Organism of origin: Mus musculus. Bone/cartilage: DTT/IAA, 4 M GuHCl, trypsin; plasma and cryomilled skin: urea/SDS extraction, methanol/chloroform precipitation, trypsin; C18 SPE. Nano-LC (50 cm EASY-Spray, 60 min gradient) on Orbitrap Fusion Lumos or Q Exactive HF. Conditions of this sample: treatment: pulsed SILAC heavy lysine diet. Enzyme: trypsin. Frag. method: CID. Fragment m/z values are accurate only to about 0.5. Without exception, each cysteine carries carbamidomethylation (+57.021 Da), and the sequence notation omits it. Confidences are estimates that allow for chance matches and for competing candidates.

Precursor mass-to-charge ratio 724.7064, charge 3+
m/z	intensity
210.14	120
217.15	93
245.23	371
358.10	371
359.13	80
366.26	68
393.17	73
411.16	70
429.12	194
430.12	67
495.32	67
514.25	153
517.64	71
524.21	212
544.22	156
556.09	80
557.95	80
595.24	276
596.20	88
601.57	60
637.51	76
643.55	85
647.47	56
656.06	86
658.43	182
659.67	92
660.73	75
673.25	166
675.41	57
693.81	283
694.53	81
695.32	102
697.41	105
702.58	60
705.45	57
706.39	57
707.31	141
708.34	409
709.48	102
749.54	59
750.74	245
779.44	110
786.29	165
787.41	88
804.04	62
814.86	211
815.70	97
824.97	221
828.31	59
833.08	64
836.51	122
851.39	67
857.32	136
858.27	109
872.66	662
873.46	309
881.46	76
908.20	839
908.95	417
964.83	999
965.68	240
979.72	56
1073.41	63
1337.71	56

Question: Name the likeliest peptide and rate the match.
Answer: DELADEIANSSGK(+6)GALALEEK(+6)
Confidence: high, 99%
Not ruled out: none

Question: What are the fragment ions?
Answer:
m/z 358.10: b3
m/z 359.13: b3 13C
m/z 393.17: y3-H2O
m/z 429.12: b4
m/z 430.12: b4 13C
m/z 514.25: y10²⁺
m/z 524.21: y4
m/z 544.22: b5
m/z 557.95: y11²⁺
m/z 595.24: y5
m/z 596.20: y5 13C
m/z 643.55: y19³⁺
m/z 658.43: y13²⁺
m/z 673.25: b6
m/z 693.81: y14²⁺
m/z 697.41: b14²⁺
m/z 708.34: y6
m/z 709.48: y6 13C
m/z 750.74: y15²⁺
m/z 779.44: y7
m/z 786.29: b7
m/z 787.41: b7 13C
m/z 814.86: y16²⁺
m/z 824.97: b17²⁺
m/z 836.51: y8
m/z 857.32: b8
m/z 872.66: y17²⁺
m/z 881.46: b18²⁺
m/z 908.20: y18²⁺
m/z 964.83: y19²⁺